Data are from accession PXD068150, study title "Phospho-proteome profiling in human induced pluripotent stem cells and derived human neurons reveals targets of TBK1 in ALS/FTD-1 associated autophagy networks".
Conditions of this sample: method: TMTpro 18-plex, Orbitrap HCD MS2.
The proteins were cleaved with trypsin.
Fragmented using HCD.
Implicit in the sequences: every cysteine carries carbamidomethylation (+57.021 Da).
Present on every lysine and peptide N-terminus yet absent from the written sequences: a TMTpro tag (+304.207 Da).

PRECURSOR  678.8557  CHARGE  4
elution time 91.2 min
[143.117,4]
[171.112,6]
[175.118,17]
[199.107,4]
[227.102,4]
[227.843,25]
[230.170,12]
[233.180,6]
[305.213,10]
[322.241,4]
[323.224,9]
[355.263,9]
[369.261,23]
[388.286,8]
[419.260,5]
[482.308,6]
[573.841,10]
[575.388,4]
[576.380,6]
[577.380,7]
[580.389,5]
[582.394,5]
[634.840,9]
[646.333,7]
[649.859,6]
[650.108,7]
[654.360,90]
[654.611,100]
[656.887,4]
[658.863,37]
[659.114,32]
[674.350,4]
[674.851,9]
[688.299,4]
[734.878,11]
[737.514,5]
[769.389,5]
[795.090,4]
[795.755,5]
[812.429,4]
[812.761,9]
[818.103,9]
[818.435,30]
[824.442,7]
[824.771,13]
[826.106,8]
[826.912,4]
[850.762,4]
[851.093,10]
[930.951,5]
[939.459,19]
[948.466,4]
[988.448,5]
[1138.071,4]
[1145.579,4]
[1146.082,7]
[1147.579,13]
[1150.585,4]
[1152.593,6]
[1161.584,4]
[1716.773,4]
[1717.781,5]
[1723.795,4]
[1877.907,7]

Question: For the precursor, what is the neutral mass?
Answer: That works out to 2711.394 Da: (m/z − 1.00728) × 4.

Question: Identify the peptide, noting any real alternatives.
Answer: KPENS[+79.9663]AESNTEETKR (prob. 0.99)

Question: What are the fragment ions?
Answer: 654.61 -> precursor-98^4+ isotope, 654.36 -> precursor-98^4+, 369.26 -> b1^2+, 939.46 -> y14-98^2+, 175.12 -> y1, 734.88 -> y10^2+, 305.21 -> tag ion, 573.84 -> b5-98^2+, 634.84 -> y8^2+, 1877.91 -> y14-98, 482.31 -> b3^2+, 988.45 -> y14^2+, 419.26 -> y4^2+, 737.51 -> b1, 769.39 -> y11-98^2+, 674.35 -> precursor-18^4+

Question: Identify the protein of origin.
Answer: Protein SAAL1 (SAAL1, Q96ER3), residues 369 to 383.

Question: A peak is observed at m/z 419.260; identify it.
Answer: The peak at m/z 419.260 comes from y4^2+, that is, the last 4 residues (ETKR), charge 2+.

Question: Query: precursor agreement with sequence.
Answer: The error is -0.4 ppm relative to the theoretical m/z of 678.8560.

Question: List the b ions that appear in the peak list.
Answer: b1 and b3.